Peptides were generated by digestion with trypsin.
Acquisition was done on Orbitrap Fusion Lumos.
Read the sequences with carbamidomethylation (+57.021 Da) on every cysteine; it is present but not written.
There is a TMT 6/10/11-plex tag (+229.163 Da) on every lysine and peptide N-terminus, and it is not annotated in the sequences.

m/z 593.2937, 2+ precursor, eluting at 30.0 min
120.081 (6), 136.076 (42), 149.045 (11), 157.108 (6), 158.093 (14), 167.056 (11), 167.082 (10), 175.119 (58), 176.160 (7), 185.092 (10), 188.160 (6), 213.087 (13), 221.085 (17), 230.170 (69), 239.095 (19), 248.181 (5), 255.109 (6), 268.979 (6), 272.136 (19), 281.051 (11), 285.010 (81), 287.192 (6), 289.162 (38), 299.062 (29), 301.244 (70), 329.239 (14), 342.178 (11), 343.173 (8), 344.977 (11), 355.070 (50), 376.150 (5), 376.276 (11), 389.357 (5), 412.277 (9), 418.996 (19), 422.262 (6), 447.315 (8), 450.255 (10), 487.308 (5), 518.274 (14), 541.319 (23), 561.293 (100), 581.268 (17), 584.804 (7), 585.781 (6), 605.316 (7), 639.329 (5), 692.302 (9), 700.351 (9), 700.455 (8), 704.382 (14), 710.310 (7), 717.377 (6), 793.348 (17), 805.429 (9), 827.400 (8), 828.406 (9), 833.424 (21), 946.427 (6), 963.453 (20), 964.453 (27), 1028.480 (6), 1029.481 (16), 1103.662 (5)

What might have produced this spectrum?
VM(+15.99)EYENR (0.98)

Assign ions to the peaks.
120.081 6 ?
136.076 42 imm(Y)
149.045 11 ?
157.108 6 y1-H2O
158.093 14 y1-NH3
167.056 11 ?
167.082 10 ?
175.119 58 y1
176.160 7 ?
185.092 10 ?
188.160 6 ?
213.087 13 ?
221.085 17 ?
230.170 69 whole tag
239.095 19 ?
248.181 5 ?
255.109 6 ?
268.979 6 ?
272.136 19 y2-NH3
281.051 11 ?
285.010 81 ?
287.192 6 ?
289.162 38 y2
299.062 29 ?
301.244 70 a1
329.239 14 b1
342.178 11 ?
343.173 8 ?
344.977 11 ?
355.070 50 ?
376.150 5 ?
376.276 11 ?
389.357 5 ?
412.277 9 b2-CH4SO
418.996 19 ?
422.262 6 ?
447.315 8 ?
450.255 10 ?
487.308 5 ?
518.274 14 ?
541.319 23 b3-CH4SO
561.293 100 prec-CH4SO(2+)
581.268 17 y4
584.804 7 ?
585.781 6 ?
605.316 7 b3
639.329 5 ?
692.302 9 y5-H2O
700.351 9 ?
700.455 8 ?
704.382 14 b4-CH4SO
710.310 7 y5
717.377 6 ?
793.348 17 y6-CH4SO
805.429 9 ?
827.400 8 ?
828.406 9 ?
833.424 21 b5-CH4SO
946.427 6 ?
963.453 20 ?
964.453 27 ?
1028.480 6 ?
1029.481 16 ?
1103.662 5 ?

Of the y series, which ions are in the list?
y1, y2, y4 and y5.

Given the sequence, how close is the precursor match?
By calculation the m/z is 593.2922, which means an error of +2.5 ppm.

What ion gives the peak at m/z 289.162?
Ion: y2. m/z: 289.162. Corresponds to the last 2 residues (NR), charge 1+.

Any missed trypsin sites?
None.